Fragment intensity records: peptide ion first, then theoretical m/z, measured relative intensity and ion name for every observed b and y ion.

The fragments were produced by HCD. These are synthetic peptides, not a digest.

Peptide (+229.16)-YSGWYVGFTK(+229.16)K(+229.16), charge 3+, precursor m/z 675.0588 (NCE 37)
367.270	11	y2^2
376.276	100	y1
393.234	60	b1
417.794	23	y3^2
480.266	30	b2
519.839	61	y5^2
537.287	38	b3
569.373	40	y6^2
650.905	43	y7^2
723.366	85	b4
733.534	19	y2
743.945	19	y8^2
772.456	39	y9^2
815.971	86	y10^2
824.450	21	b10^2
834.581	30	y3
886.430	80	b5
981.650	24	y4
985.498	39	b6
1038.671	97	y5
1042.520	27	b7
1137.740	38	y6
1189.588	13	b8
1300.803	25	y7

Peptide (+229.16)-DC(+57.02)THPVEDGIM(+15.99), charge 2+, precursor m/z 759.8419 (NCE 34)
166.053	45	y1
279.137	7	y2
336.159	8	y3
345.197	13	b1
420.697	19	b5^2
451.186	2	y4
470.231	39	b6^2
505.228	14	b2
534.753	24	b7^2
580.228	1	y5
592.266	37	b8^2
606.275	47	b3
620.777	59	b9^2
677.319	5	b10^2
743.334	100	b4
776.349	5	y7
840.387	3	b5
939.456	5	b6
1068.498	3	b7
1183.525	3	b8
1240.547	3	b9

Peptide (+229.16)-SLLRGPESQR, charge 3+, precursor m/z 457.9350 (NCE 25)
175.119	50	y1
303.178	4	y2
308.656	29	y5^2
317.202	5	b1
337.167	17	y6^2
350.239	90	b4^2
378.750	26	b5^2
390.210	42	y3
430.286	36	b2
471.759	4	y8^2
491.798	92	b7^2
519.252	7	y4
528.301	6	y9^2
535.314	31	b8^2
543.370	22	b3
599.343	100	b9^2
616.305	16	y5
673.326	79	y6

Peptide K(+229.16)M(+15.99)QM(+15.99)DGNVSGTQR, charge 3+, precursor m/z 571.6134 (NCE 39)
175.119	13	y1
253.154	4	b2^2
303.178	7	y2
317.183	24	b3^2
324.177	1	y6^2
390.701	6	b4^2
404.225	6	y3
448.214	2	b5^2
461.247	31	y4
476.725	2	b6^2
505.301	62	b2
533.747	3	b7^2
548.279	100	y5
583.281	2	b8^2
633.359	16	b3
647.347	33	y6
761.390	22	y7
780.395	1	b4
818.411	37	y8
933.438	34	y9
1066.486	1	b7
1080.474	4	y10

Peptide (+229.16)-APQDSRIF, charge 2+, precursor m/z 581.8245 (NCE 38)
166.086	4	y1
279.170	6	y2
301.207	55	b1
398.260	1	b2
431.725	3	y7^2
435.271	2	y3
442.743	39	b6^2
499.285	4	b7^2
522.303	100	y4
526.319	11	b3
637.330	3	y5
641.346	63	b4
728.378	5	b5
765.389	2	y6
862.442	27	y7

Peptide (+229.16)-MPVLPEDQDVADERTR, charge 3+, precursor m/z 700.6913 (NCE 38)
175.119	22	y1
216.638	24	y3^2
276.167	15	y2
281.159	95	y4^2
338.672	6	y5^2
361.211	100	b1
374.191	7	y6^2
423.725	68	y7^2
432.268	7	y3
458.263	11	b2
481.239	5	y8^2
545.268	34	y9^2
557.332	67	b3
561.310	23	y4
602.781	9	y10^2
667.303	1	y11^2
670.416	60	b4
676.337	3	y5
715.829	17	y12^2
747.374	5	y6
772.371	6	y13^2
846.443	6	y7
870.432	15	y15^2
896.511	3	b6
961.470	1	y8
963.477	1	b15^2
1011.538	5	b7
1089.528	3	y9
1254.624	3	b9
1430.651	2	y12

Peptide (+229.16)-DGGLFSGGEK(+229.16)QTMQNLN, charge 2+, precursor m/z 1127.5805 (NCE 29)
345.197	44	b1
402.219	5	b2
459.240	8	b3
572.324	20	b4
703.888	10	b10^2
719.393	19	b5
767.917	20	b11^2
806.425	8	b6
818.441	27	b12^2
863.446	5	b7
883.961	25	b13^2
920.468	3	b8
947.990	53	b14^2
1005.012	100	b15^2
1049.510	10	b9
1061.554	63	b16^2
1205.651	5	y8
1391.715	2	y10
1406.768	3	b10
1448.736	5	y11
1534.827	3	b11
1535.769	5	y12
1682.837	2	y13
1909.964	2	y16

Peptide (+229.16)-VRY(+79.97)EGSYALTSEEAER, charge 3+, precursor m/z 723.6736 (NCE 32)
175.119	31	y1
243.174	3	b2^2
304.162	3	y2
329.239	2	b1
364.688	3	b3^2
375.199	19	y3
411.185	3	y7^2
429.210	13	b4^2
457.720	7	b5^2
467.727	2	y8^2
501.236	12	b6^2
504.241	16	y4
582.768	37	b7^2
618.287	100	b8^2
633.284	14	y5
674.829	52	b9^2
720.316	48	y6
721.326	15	y13^2
725.352	11	b10^2
768.868	2	b11^2
821.364	62	y7
833.390	7	b12^2
857.412	1	b4
897.911	9	b13^2
933.430	4	b14^2
934.448	32	y8
997.951	9	b15^2
1001.465	3	b6
1005.485	17	y9
1164.529	3	b7
1168.548	4	y10
1235.566	6	b8
1312.602	3	y12
1348.650	2	b9

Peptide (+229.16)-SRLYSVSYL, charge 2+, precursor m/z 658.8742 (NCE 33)
132.102	15	y1
295.165	51	y2
317.202	2	b1
375.229	8	b4^2
382.197	7	y3
418.745	22	b5^2
468.279	26	b6^2
473.303	6	b2
511.795	100	b7^2
586.387	3	b3
593.327	91	b8^2
749.451	4	b4
836.483	7	b5
935.551	15	b6
1000.546	1	y8
1022.583	29	b7
1185.646	5	b8

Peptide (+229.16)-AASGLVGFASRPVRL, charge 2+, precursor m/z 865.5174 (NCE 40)
301.207	100	b1
372.244	47	b2
459.276	22	b3
484.324	28	y4
516.298	45	b4
623.859	11	b11^2
629.382	57	b5
636.383	6	y12^2
721.919	8	b13^2
728.450	30	b6
785.472	34	b7
799.970	27	b14^2
932.540	15	b8
1003.577	17	b9
1442.832	11	b13

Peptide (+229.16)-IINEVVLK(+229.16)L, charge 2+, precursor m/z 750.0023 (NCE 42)
343.254	100	b1
456.338	31	b2
489.360	41	y2
570.381	21	b3
602.444	30	y3
684.455	6	b8^2
699.424	50	b4
701.512	20	y4
798.492	38	b5
800.581	10	y5
897.561	24	b6
929.623	4	y6
1010.645	10	b7
1043.666	10	y7
1156.750	10	y8

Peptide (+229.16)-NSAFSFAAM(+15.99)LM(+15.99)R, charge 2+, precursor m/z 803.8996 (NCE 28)
175.119	73	y1
344.213	100	b1
431.245	59	b2
435.238	10	y3
502.282	89	b3
649.351	84	b4
724.348	21	y6
736.383	65	b5
871.416	14	y7
883.451	43	b6
954.488	40	b7
958.448	21	y8
1025.525	40	b8
1105.517	27	y9
1172.561	23	b9
1176.554	14	y10
1263.586	19	y11

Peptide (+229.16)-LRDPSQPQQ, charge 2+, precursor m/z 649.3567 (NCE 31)
147.076	11	y1
275.135	5	y2
343.254	2	b1
372.188	78	y3
399.737	2	b5^2
463.766	34	b6^2
499.355	4	b2
512.293	25	b7^2
576.322	74	b8^2
614.382	65	b3
684.331	34	y6
798.467	11	b5
926.526	100	b6
955.459	5	y8
1151.637	15	b8

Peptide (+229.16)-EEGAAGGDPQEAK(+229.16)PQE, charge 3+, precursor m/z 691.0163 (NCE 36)
148.060	3	y1
276.119	13	y2
359.213	8	b1
373.172	75	y3
488.255	11	b2
545.277	7	b3
578.314	11	y8^2
616.314	21	b4
687.351	18	b5
730.430	20	y4
744.373	7	b6
849.939	52	b13^2
916.421	100	b8
930.509	10	y6
1341.612	4	b12